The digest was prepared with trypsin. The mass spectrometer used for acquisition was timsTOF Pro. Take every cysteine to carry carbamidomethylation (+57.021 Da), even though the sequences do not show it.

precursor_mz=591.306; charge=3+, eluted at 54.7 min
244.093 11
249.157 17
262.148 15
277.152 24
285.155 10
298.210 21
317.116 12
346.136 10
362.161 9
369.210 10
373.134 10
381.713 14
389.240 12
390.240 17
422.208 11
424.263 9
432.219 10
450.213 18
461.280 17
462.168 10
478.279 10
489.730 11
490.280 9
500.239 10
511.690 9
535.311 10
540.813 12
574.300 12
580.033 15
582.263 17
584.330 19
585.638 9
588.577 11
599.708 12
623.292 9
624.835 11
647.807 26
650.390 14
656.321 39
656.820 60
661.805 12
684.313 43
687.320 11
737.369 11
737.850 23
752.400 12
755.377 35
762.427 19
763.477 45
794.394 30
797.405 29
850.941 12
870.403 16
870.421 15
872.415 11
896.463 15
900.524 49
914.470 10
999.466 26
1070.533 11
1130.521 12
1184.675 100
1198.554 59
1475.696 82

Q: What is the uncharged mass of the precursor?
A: M = (m/z − 1.00728) × 3 = 1770.896 Da.

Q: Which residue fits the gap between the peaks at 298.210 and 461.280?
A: The gap amounts to 163.070; the matching residue is tyrosine (Y) at residue mass 163.063.

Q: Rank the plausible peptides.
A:
  ALLYLAEQDENHISR: 99%

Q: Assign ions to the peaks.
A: 262.148 is y(2), 755.377 is y(6), 870.403 is y(7), 1198.554 is y(10), 656.321 is y(11)++, 737.850 is y(12)++, 794.394 is y(13)++, 850.941 is y(14)++, 298.210 is b(3), 461.280 is b(4), 737.369 is y(6)-H2O, 647.807 is y(11)-NH3++, 585.638 is prec-NH3+++, 373.134 is int(EQD), 390.240 is int(LLY), 656.820 is y(11)++ isotope

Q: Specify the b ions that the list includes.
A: b3 and b4.